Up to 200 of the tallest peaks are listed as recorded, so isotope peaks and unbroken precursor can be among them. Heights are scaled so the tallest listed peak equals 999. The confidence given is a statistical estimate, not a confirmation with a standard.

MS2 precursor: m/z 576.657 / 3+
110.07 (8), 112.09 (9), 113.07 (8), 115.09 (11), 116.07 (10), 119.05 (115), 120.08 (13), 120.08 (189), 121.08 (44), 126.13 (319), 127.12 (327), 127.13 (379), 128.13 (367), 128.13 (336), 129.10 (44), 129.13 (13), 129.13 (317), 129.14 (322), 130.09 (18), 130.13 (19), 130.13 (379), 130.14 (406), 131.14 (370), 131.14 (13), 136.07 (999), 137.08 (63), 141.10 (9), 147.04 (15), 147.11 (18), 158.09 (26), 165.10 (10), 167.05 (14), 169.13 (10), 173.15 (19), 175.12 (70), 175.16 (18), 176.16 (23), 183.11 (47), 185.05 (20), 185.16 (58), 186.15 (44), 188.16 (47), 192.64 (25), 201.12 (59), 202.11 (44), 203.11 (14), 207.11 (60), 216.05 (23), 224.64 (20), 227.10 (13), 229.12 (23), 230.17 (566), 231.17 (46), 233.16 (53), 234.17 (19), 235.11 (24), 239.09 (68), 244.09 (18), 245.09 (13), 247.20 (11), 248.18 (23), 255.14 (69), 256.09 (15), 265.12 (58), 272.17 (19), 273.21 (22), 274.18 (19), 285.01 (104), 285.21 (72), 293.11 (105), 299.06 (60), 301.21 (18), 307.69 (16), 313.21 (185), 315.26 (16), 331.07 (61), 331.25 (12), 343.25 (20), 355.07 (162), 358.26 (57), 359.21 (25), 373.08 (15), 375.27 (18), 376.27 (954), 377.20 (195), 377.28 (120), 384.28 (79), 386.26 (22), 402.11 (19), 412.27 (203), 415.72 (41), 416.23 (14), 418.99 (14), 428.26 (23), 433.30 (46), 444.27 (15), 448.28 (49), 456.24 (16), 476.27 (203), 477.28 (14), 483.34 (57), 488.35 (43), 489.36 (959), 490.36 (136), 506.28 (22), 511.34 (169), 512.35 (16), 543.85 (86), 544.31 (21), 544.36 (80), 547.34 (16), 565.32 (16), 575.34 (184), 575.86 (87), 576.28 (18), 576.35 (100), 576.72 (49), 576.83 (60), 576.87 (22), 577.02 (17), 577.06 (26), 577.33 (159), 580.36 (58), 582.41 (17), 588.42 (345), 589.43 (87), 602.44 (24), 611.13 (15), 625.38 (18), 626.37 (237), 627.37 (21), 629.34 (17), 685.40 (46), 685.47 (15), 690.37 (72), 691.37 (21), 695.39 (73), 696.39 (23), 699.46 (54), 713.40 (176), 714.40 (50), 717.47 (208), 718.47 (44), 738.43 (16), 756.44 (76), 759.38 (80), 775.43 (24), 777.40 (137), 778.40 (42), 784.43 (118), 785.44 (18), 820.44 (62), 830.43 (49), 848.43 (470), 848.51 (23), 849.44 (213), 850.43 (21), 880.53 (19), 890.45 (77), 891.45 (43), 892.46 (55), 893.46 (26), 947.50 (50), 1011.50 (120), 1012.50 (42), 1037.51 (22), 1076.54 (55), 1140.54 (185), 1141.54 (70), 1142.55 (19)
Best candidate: (tmt)-M(ox)VVDSAYEVIK(tmt)
Confidence: 99%
Other contenders: none
Chemical formula: C72[13C]8H132N14[15N]2O23S
Backbone bonds with an ion: 9 of 10
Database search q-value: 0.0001
Annotated peaks:
  126.13 reporter
  127.12 reporter
  127.13 reporter
  128.13 reporter
  128.13 reporter
  129.13 reporter
  129.13 reporter
  129.14 reporter
  130.13 reporter
  130.13 reporter
  130.14 reporter
  131.14 reporter
  131.14 reporter
  136.07 imm Y
  137.08 imm Y+i
  201.12 int EV-CO
  207.11 int AY-CO
  229.12 int EV
  230.17 whole tag
  231.17 whole tag+i
  235.11 int AY
  265.12 int YE-CO
  293.11 int YE
  358.26 y(1)-H2O
  376.27 y(1)
  377.20 b(1)
  377.28 y(1)+i
  412.27 b(2)-CH4SO
  448.28 a(2)
  476.27 b(2)
  477.28 b(2)+i
  489.36 y(2)
  490.36 y(2)+i
  511.34 b(3)-CH4SO
  512.35 b(3)-CH4SO+i
  547.34 a(3)
  588.42 y(3)
  589.43 y(3)+i
  626.37 b(4)-CH4SO
  627.37 b(4)-CH4SO+i
  690.37 b(4)
  691.37 b(4)+i
  699.46 y(4)-H2O
  713.40 b(5)-CH4SO
  714.40 b(5)-CH4SO+i
  717.47 y(4)
  718.47 y(4)+i
  759.38 b(5)-H2O
  777.40 b(5)
  778.40 b(5)+i
  784.43 b(6)-CH4SO
  785.44 b(6)-CH4SO+i
  820.44 a(6)
  830.43 b(6)-H2O
  848.43 b(6)
  849.44 b(6)+i
  850.43 b(6)+2i
  880.53 y(5)
  947.50 b(7)-CH4SO
  1011.50 b(7)
  1012.50 b(7)+i
  1076.54 b(8)-CH4SO
  1140.54 b(8)
  1141.54 b(8)+i
  1142.55 b(8)+2i

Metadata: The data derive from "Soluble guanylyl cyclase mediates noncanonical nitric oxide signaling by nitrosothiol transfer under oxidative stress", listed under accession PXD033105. The study's record names Mus musculus and Rattus norvegicus. Digestion enzyme: trypsin. The data come from Q Exactive HF.